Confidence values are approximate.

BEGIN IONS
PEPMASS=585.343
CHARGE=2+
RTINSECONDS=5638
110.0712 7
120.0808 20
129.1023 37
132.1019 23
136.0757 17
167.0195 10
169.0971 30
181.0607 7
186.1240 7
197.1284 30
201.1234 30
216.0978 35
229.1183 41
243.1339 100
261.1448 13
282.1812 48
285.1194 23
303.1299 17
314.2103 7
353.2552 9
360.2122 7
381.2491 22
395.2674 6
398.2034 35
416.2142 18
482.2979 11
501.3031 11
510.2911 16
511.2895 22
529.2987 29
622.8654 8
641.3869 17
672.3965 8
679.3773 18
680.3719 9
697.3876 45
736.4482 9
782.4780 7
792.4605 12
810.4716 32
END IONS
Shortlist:
- SQSLLPAIVEL (high, 99%)
Matched intensity: 78% | Cleavages seen: 8 of 10 | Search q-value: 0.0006 | Order not shown by the fragments: S1-Q2, P6-A7
Fragment matches:
243.1339	y2-H2O
282.1812	LPA internal
697.3876	b7
229.1183	VE internal
216.0978	b2
398.2034	b4-H2O
810.4716	b8
201.1234	SL internal
169.0971	PA internal
529.2987	b5
285.1194	b3-H2O
132.1019	y1
381.2491	PAIV internal
511.2895	b5-H2O
679.3773	b7-H2O
416.2142	b4
303.1299	b3
641.3869	y6
510.2911	PAIVE internal
261.1448	y2
792.4605	b8-H2O
501.3031	a5
782.4780	a8
314.2103	SLL internal
360.2122	y3
395.2674	LLPA internal

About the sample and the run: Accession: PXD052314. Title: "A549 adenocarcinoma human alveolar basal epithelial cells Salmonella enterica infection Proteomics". The study covers Escherichia coli and Homo sapiens. Sample details: strain: A549; material: cells. Protease: none. The mass spectrometer used was Orbitrap Exploris 480, with HCD as the fragmentation method.